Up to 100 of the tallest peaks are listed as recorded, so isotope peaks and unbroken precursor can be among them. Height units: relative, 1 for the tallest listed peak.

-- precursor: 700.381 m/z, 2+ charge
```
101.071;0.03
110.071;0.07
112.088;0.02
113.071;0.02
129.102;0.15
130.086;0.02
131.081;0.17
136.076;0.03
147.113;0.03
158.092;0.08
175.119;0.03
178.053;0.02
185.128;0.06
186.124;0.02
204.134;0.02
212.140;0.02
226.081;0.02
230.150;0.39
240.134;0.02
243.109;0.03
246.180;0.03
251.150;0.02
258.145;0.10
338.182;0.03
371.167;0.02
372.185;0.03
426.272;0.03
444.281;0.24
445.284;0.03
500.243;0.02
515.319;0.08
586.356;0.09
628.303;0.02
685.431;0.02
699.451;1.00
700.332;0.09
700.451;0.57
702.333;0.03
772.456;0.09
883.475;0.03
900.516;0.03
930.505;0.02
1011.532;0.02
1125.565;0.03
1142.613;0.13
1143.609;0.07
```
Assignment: [+57.0215]-TVNQQSVAAPTVK (likely, 70%)
Fragment ions: 147.113 [y1], 246.180 [y2], 444.281 [y4], 515.319 [y5], 586.356 [y6], 685.431 [y7], 772.456 [y8], 900.516 [y9], 1142.613 [y11], 258.145 [b2], 372.185 [b3], 500.243 [b4], 628.303 [b5], 129.102 [y1-H2O], 130.086 [y1-NH3], 426.272 [y4-H2O], 240.134 [b2-H2O], 131.081 [a1], 230.150 [a2], 243.109 [int. NQ], 371.167 [int. NQQ], 101.071 [immonium Q], 445.284 [y4 M+1], 1143.609 [y11 M+1]

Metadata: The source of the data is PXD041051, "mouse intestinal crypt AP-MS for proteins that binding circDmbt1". Organism: Mus musculus. Experimental condition: material: intestinal crypt protein extract; treatment: control RNA probe pull-down; extract: biotin RNA probe pull-down eluate. Enzyme used for proteolysis: trypsin. Note that the data were acquired on Q Exactive with HCD fragmentation.